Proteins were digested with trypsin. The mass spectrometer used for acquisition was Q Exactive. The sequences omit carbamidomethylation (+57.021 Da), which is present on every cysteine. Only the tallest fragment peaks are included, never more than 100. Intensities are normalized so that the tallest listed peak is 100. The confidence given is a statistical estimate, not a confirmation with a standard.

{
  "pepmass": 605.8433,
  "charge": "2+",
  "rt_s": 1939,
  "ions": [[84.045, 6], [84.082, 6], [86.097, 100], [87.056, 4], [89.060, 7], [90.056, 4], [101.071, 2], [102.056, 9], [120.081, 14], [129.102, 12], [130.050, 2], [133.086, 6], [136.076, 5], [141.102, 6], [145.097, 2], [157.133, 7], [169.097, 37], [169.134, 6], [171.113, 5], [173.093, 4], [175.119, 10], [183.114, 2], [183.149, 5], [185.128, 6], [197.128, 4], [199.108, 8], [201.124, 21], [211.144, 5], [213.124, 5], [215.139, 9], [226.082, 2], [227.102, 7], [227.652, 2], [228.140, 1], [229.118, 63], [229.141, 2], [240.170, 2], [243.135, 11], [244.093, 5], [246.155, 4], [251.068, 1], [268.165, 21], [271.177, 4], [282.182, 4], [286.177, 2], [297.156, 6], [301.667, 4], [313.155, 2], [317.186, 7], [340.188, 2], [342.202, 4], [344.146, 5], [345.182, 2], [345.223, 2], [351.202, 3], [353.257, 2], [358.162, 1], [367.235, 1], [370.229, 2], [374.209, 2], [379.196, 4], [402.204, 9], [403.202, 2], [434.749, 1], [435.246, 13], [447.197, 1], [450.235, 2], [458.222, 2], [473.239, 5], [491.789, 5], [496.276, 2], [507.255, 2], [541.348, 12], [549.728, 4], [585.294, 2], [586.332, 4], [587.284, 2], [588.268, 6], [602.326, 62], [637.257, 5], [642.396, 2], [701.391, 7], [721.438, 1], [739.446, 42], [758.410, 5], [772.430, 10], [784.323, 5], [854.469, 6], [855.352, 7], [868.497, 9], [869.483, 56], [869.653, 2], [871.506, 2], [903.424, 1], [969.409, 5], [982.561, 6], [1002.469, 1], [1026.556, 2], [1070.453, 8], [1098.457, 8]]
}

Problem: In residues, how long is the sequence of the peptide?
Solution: A total of 12 residues.

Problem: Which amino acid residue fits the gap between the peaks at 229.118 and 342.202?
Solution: The difference is 113.084, which corresponds to leucine or isoleucine (L/I), residue mass 113.084.

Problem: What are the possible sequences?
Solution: VELPAVPTTAGR
How sure: 0.99

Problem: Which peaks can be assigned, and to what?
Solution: 175.119 -> y1, 602.326 -> y6, 301.667 -> y6(2+), 701.391 -> y7, 351.202 -> y7(2+), 772.430 -> y8, 869.483 -> y9, 435.246 -> y9(2+), 982.561 -> y10, 491.789 -> y10(2+), 229.118 -> b2, 342.202 -> b3, 585.294 -> y6-17, 201.124 -> a2, 141.102 -> int. PA-28, 145.097 -> int. TA-28, 169.097 -> int. PA, 169.134 -> int. VP-28, 171.113 -> int. AV, 173.093 -> int. TA, 183.149 -> int. LP-28, 197.128 -> int. VP, 199.108 -> int. PT, 211.144 -> int. LP, 215.139 -> int. EL-28, 243.135 -> int. EL, 268.165 -> int. PAV, 282.182 -> int. LPA, 340.188 -> int. ELP, 84.045 -> imm. E-18, 86.097 -> imm. L/I, 102.056 -> imm. E

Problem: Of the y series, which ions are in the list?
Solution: y1, y6, y7, y8, y9 and y10.

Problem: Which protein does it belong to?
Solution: Peptidase, M16 (Pitrilysin) family (MXAN_2091, Q1DAK3), residues 273 to 284.

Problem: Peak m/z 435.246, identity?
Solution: Identity of m/z 435.246: y9(2+) - the last 9 residues (PAVPTTAGR), charge 2+.

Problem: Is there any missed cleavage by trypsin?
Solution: There are none.